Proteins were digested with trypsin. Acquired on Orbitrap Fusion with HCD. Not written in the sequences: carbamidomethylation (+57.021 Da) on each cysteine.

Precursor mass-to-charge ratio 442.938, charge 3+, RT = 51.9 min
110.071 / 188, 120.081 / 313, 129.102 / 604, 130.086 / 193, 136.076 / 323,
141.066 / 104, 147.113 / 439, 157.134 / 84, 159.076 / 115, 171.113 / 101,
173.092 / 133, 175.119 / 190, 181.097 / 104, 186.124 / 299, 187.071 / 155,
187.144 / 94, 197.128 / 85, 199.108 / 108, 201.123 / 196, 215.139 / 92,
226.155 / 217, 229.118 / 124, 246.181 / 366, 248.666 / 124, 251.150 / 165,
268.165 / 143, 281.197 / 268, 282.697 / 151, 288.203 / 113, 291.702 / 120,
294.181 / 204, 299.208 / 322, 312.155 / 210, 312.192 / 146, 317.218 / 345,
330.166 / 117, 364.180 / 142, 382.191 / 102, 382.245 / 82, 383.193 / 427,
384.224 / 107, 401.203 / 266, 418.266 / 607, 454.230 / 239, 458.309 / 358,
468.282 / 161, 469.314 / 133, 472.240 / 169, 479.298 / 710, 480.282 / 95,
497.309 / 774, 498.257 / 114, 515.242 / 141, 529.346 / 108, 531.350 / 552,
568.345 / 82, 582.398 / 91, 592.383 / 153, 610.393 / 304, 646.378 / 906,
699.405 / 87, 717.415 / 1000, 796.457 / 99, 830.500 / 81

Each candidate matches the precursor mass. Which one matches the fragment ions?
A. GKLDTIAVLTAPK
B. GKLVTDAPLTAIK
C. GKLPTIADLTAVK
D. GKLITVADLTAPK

Option: C; peptide: GKLPTIADLTAVK. The matched b and y ions number 4 for A, 3 for B, 13 for C and 3 for D.

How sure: 99%
Annotation: 129.102: y1-H2O | 130.086: y1-NH3 | 147.113: y1 | 159.076: AD-CO internal | 171.113: AV internal | 173.092: TA internal | 181.097: PT-H2O internal | 186.124: b2 | 187.071: AD internal | 187.144: TI-CO internal | 197.128: TI-H2O internal | 199.108: PT internal | 201.123: y4-NH3^2+ | 215.139: TI internal | 229.118: DL internal | 246.181: y2 | 281.197: b3-H2O | 294.181: LPT-H2O internal | 299.208: b3 | 312.155: DLT-H2O internal | 312.192: LPT internal | 317.218: y3 | 330.166: DLT internal | 401.203: TIAD internal | 418.266: y4 | 469.314: a5 | 479.298: b5-H2O | 480.282: b5-NH3 | 497.309: b5 | 498.257: PTIAD internal | 531.350: y5 | 582.398: a6 | 592.383: b6-H2O | 610.393: b6 | 646.378: y6 | 699.405: y7-H2O | 717.415: y7 | 796.457: b8 | 830.500: y8